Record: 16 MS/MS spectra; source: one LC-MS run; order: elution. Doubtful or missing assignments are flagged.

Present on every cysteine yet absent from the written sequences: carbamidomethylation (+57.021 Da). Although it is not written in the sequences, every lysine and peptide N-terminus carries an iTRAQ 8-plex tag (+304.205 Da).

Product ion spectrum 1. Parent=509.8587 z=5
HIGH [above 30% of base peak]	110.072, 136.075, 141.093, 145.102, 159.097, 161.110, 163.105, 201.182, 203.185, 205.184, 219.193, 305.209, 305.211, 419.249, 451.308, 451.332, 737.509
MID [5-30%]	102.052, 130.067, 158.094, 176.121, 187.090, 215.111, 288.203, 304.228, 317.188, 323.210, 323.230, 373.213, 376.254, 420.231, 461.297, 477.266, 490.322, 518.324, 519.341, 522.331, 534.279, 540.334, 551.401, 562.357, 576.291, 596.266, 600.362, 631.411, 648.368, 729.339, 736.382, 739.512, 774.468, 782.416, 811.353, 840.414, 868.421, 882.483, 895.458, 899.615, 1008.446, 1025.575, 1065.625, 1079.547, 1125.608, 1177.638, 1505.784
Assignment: not identified

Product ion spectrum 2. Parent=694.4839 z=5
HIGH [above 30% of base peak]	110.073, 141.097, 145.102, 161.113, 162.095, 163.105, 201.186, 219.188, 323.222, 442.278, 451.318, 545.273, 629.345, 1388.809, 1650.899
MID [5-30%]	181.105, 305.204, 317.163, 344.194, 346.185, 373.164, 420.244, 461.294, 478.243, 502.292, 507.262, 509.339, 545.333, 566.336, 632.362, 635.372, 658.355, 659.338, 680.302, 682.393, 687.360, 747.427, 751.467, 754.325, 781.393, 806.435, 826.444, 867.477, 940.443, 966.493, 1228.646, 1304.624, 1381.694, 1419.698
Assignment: no reliable match

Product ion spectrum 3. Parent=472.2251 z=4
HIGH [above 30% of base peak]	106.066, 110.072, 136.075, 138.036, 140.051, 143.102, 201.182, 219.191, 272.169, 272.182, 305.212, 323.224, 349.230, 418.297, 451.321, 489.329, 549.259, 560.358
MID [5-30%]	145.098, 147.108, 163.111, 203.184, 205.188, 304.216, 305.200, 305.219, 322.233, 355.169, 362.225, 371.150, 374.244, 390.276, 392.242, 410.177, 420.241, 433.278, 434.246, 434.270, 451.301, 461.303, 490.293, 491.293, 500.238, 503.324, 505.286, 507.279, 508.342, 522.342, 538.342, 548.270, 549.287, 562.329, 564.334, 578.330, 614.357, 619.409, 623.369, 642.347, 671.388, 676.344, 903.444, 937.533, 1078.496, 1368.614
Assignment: no confident match

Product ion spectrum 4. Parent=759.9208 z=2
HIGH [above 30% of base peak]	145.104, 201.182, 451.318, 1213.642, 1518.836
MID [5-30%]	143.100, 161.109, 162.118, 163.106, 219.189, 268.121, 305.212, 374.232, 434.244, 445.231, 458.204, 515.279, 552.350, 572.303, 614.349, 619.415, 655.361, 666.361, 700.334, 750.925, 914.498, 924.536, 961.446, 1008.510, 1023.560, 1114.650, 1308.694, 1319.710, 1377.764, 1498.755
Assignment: no peptide assigned

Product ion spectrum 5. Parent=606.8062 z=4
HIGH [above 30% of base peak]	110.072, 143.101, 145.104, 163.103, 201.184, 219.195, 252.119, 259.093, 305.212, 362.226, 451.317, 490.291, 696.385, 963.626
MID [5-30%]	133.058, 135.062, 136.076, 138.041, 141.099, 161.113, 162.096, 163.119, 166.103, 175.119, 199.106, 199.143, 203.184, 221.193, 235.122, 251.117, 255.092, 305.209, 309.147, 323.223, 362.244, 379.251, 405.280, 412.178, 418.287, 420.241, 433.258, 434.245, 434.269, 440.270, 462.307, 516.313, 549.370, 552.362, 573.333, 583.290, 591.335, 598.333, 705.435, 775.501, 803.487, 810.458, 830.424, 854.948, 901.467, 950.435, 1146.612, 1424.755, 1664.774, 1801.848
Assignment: unidentified

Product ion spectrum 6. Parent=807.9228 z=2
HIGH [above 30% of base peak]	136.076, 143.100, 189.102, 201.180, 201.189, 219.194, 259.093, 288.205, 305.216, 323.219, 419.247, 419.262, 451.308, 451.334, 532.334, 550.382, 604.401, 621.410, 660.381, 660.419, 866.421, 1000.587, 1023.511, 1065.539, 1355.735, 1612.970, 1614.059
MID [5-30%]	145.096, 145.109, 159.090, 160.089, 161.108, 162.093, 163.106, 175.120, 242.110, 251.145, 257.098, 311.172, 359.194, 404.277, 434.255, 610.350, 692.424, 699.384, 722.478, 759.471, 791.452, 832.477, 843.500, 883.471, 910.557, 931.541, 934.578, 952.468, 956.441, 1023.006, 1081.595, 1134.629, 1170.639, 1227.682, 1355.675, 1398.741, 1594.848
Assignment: none found

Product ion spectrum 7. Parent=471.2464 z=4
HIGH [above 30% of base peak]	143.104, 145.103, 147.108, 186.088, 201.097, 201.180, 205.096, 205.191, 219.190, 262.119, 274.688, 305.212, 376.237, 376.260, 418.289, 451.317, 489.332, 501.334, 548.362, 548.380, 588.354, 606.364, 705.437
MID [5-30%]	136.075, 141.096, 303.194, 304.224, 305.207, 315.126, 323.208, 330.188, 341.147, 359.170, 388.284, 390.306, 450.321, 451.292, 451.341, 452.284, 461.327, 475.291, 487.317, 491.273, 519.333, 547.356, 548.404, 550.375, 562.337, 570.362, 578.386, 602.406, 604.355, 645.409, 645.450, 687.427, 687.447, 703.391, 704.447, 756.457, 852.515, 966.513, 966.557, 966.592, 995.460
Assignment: not identified

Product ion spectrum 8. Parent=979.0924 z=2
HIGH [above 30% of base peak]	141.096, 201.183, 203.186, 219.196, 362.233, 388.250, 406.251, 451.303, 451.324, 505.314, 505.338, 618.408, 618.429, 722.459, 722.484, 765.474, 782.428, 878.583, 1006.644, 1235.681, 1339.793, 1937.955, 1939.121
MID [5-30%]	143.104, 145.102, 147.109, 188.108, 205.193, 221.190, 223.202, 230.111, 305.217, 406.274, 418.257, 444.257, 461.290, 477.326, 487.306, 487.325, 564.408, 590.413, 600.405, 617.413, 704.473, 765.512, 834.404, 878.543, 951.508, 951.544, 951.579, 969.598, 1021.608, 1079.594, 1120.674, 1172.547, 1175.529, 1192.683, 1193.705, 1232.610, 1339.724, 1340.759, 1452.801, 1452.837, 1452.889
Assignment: no confident match

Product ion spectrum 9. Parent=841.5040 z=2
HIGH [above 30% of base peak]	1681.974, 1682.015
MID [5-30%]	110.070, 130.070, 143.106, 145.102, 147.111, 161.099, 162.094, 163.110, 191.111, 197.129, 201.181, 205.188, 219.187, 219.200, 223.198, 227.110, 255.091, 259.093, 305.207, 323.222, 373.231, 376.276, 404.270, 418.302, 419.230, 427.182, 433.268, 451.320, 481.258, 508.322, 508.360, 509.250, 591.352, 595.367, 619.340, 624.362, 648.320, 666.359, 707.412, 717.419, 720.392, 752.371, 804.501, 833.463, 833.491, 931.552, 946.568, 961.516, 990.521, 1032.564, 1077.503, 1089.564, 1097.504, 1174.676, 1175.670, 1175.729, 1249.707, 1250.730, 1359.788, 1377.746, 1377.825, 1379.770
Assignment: QWTLLIDGK
Probability correct: 0.85
PTMs: only the fixed ones | Chemical formula: C64[13C]14H128N18[15N]2O20 | Calculated mass: 1681.0024 Da | Intensity explained: 27%
Identified fragments: y1 451.320 | b1 433.268 | b2 619.340 | b3 720.392 | b4 833.491 | b5 946.568 | b7 1174.676 | a2 591.352 | precursor 1682.015

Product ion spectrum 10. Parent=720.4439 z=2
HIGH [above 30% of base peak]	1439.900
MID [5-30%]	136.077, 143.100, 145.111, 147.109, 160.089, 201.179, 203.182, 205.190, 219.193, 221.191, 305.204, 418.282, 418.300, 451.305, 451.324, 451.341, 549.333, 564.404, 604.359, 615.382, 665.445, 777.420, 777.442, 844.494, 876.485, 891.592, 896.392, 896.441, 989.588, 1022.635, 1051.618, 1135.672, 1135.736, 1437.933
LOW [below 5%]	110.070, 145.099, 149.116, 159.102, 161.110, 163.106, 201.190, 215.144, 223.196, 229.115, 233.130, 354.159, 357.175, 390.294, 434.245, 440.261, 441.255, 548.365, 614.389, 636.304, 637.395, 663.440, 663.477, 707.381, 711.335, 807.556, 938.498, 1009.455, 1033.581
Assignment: LMLDVLK
Probability correct: 0.50
Identified fragments: y1 451.324 | y2 564.404 | y3 663.477 | y5 891.592 | y6 1022.635 | b1 418.300 | b2 549.333 | b4 777.442 | b6 989.588

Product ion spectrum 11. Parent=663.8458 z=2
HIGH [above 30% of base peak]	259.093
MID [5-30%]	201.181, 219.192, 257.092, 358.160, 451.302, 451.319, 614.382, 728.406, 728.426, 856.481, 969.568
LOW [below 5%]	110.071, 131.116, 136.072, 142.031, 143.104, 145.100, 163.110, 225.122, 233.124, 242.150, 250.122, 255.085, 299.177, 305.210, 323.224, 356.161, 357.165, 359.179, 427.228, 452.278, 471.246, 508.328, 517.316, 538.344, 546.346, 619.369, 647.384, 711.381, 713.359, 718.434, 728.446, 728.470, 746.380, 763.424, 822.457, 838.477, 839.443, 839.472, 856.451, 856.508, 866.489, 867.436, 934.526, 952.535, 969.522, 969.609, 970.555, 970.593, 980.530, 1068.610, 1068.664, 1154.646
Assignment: unknown

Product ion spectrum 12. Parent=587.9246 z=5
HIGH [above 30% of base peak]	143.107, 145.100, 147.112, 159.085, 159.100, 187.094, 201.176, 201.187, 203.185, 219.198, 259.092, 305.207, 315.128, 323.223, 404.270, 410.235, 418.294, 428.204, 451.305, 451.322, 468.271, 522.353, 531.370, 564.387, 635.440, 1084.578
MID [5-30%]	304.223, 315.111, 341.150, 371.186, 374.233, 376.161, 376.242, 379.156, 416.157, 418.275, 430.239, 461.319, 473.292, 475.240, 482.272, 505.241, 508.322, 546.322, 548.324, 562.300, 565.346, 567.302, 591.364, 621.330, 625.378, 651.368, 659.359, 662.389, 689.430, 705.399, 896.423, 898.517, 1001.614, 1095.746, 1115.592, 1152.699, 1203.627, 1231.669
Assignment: no confident match

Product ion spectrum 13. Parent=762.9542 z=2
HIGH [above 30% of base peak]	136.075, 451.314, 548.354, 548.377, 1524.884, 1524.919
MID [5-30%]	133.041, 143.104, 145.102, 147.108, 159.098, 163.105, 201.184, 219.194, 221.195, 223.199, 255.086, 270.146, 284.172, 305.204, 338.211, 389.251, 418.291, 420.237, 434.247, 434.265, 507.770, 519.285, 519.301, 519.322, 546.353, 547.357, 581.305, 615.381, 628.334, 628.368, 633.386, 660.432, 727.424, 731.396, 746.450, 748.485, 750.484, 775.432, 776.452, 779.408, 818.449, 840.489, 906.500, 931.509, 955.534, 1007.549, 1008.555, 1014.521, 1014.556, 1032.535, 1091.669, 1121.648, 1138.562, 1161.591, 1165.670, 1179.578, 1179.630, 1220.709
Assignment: not identified

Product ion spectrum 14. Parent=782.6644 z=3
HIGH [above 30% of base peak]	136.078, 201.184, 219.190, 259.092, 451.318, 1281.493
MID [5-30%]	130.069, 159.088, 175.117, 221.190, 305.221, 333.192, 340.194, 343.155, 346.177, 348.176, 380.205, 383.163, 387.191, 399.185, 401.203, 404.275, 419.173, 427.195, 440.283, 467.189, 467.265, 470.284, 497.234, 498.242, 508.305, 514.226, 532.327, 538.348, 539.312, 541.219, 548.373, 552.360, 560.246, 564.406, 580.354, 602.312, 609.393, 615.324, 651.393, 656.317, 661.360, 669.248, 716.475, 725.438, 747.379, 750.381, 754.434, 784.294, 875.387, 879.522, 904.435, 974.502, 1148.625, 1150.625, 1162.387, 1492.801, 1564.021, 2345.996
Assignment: no reliable match

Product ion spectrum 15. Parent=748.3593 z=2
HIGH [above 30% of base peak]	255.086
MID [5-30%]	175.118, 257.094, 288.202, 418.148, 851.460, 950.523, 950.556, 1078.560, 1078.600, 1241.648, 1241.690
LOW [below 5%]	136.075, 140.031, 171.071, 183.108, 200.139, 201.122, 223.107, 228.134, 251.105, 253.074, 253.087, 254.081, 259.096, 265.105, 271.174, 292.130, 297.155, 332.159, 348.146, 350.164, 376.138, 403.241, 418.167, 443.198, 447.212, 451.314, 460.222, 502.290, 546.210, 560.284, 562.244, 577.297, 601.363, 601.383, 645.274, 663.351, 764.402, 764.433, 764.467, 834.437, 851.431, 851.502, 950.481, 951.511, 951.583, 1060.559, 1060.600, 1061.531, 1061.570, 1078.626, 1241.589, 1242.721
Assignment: not identified

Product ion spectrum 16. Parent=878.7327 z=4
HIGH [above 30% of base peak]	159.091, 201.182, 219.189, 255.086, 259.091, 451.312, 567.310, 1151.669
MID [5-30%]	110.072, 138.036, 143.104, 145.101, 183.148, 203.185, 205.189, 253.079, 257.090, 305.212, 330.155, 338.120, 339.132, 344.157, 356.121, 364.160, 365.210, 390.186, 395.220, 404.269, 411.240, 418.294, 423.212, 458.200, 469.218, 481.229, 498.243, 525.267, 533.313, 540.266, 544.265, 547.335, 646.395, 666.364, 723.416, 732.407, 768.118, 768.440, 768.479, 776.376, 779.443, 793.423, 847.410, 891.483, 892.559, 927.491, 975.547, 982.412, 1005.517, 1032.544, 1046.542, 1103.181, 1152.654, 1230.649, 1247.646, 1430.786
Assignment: not identified

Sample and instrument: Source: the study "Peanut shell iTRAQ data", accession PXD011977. Sample species: Arachis hypogaea. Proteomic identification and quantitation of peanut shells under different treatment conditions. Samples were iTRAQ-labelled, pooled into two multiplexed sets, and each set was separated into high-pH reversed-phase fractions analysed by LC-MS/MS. Sample details: run type: fraction series; material: shell; extract: high-pH reversed-phase peptide fraction; itraq channels: mixed treatment conditions. The peptides result from digestion with trypsin. Spectra from TripleTOF 5600.